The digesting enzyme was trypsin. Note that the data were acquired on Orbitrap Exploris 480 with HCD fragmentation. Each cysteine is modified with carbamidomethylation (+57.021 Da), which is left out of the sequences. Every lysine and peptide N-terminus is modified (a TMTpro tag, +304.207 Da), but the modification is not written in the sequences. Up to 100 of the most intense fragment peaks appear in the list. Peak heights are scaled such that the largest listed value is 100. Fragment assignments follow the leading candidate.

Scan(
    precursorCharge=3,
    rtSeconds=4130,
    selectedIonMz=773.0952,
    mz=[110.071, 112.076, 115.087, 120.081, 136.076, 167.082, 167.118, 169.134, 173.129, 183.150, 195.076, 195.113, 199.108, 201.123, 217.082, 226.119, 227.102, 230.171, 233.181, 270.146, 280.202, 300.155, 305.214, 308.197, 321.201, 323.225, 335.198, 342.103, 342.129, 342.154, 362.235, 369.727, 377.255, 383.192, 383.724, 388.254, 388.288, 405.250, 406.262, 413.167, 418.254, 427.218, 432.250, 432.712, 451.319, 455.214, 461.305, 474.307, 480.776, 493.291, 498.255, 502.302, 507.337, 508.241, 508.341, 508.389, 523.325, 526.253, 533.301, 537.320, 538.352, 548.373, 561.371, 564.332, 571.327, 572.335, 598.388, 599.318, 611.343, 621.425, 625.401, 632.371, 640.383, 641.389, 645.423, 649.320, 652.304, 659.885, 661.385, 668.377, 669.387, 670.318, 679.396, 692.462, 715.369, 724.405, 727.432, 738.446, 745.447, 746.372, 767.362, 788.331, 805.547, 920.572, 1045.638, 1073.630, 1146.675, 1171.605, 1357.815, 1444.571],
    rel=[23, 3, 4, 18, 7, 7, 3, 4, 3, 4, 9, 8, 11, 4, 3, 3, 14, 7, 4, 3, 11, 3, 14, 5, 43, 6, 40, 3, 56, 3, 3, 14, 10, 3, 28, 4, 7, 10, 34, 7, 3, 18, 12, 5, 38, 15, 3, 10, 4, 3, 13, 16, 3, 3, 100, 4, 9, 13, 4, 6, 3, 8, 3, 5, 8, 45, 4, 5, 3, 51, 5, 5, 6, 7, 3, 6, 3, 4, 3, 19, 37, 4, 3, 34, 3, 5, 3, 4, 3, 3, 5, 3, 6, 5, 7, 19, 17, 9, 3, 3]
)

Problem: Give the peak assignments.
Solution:
  508.34 y2
  342.13 PED internal
  621.43 y3
  572.34 b3-H3PO4
  451.32 y1
  669.39 b4-H3PO4
  692.46 y4
  406.26 b1
  1073.63 b8-H3PO4
  1146.68 y8
  502.30 PPPPI internal
  455.21 IPED internal
  305.21 intact tag
  526.25 PEDIA internal
  405.25 PPPI internal
  1171.61 b8
  649.32 PPIPED internal
  805.55 y5
  920.57 y6
  308.20 PPI internal
  767.36 b4
  670.32 b3
  300.16 DIA internal
  727.43 y11++
  652.30 b3-H2O

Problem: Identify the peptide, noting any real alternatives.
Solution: TPS(ph)PPPPIPEDIALGK [0.95]

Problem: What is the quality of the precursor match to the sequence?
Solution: Computed m/z 773.0949, giving +0.4 ppm error.

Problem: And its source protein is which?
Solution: Zinc finger CCCH domain-containing protein 13 (ZC3H13, Q5T200), residues 263 to 278.

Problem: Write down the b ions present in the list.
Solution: b1, b3, b4 and b8.

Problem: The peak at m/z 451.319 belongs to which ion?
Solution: Peak m/z 451.319 -> y1: the last residue (K), charge 1+.